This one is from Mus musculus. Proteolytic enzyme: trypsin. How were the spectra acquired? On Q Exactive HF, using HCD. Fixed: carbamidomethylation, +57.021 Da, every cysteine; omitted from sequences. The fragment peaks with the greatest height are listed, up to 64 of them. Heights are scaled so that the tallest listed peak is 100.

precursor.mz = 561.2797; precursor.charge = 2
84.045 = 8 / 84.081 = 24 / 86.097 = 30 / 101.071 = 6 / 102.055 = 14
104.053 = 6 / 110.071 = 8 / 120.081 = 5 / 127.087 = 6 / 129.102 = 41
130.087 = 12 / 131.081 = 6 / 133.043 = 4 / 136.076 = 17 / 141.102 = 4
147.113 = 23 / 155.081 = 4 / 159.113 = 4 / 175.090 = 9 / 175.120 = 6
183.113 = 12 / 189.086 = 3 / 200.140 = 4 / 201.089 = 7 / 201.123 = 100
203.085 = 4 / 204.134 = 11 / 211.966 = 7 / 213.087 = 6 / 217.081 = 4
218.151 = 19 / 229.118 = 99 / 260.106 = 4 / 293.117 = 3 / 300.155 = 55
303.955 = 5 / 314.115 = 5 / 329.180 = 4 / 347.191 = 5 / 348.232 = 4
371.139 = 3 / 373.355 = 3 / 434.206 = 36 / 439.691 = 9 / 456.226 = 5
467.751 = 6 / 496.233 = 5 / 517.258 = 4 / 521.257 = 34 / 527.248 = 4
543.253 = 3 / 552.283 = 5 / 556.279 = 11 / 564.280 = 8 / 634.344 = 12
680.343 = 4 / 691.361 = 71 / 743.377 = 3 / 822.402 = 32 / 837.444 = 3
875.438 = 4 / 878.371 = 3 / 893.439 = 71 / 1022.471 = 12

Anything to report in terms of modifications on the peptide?
No, none to report.

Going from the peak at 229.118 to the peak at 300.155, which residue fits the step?
For a gap of 71.037, the match is alanine (A), with residue mass 71.037.

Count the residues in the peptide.
11 residues.

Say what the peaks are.
m/z 147.113: y1 +K
m/z 218.151: y2 +A
m/z 347.191: y3 +E
m/z 521.257: y5 +SS
m/z 634.344: y6 +I
m/z 691.361: y7 +G
m/z 822.402: y8 +M
m/z 893.439: y9 +A
m/z 1022.471: y10 +E
m/z 229.118: b2 +VE
m/z 300.155: b3 +A
m/z 129.102: y1-H2O
m/z 130.087: y1-NH3
m/z 200.140: y2-H2O
m/z 329.180: y3-H2O
m/z 875.438: y9-H2O
m/z 201.123: a2
m/z 175.090: internal AM-CO
m/z 189.086: internal SE-CO
m/z 201.089: internal EA
m/z 203.085: internal AM
m/z 217.081: internal SE
m/z 260.106: internal AMG
m/z 84.045: E-H2O immonium
m/z 84.081: K-NH3 immonium
m/z 86.097: L/I immonium
m/z 102.055: E immonium
m/z 104.053: M immonium

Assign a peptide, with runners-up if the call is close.
VEAMGISSEAK - high, 99%

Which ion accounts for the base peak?
The peak at m/z 201.123 is the ion a2, which here means the first 2 residues (VE), charge 1+, minus CO.